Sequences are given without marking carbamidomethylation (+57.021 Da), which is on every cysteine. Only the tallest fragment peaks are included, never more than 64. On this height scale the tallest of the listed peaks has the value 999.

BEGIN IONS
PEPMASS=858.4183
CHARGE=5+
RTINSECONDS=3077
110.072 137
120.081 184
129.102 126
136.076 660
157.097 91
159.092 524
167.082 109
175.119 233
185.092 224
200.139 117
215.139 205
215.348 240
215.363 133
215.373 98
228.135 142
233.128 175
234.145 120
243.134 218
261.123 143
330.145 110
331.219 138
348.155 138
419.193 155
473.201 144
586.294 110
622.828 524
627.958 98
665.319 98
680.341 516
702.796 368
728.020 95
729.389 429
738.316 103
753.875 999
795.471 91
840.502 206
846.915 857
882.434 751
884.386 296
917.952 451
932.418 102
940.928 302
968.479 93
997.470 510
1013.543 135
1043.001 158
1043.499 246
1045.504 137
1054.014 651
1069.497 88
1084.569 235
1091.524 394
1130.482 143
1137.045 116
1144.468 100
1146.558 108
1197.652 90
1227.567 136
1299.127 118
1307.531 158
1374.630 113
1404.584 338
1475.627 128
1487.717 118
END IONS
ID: NPDLHEDNVTEQTHHIIIPSYAAWFDYNSVHAIERR (prob. 0.90)
Calculated monoisotopic mass: 4287.0522 Da
Mass error: +0.7 ppm
Matched intensity: 69%
Bonds covered: 13 of 35
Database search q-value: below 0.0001
From protein: SWI/SNF complex subunit SMARCC2 (SMARCC2, Q8TAQ2)
Residues: 409-444
Organism: Homo sapiens
Observed mass: 4287.055 Da
Peak labels: 175.119 y1 | 331.219 y2 | 622.828 y10(2+) | 680.341 y11(2+) | 753.875 y12(2+) | 846.915 y13(2+) | 882.434 y14(2+) | 917.952 y15(2+) | 1043.001 y17(2+) | 1091.524 y18(2+) | 728.020 y18(3+) | 884.386 b15(2+) | 940.928 b16(2+) | 997.470 b17(2+) | 665.319 b17(3+) | 1054.014 b18(2+) | 1475.627 b13-H2O | 738.316 b13-H2O(2+) | 932.418 b16-NH3(2+) | 1045.504 b18-NH3(2+) | 1137.045 b20-H2O(2+) | 157.097 internal PS-CO | 167.082 internal PS-H2O | 185.092 internal PS | 215.139 internal IE-CO | 243.134 internal IE | 330.145 internal PSY-H2O | 348.155 internal PSY | 419.193 internal PSYA | 110.072 Imm-H | 120.081 Imm-F | 136.076 Imm-Y | 159.092 Imm-W | 1043.499 y17(2+)+i

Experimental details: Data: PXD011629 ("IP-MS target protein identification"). The digest was prepared with trypsin. Precursors were fragmented using HCD.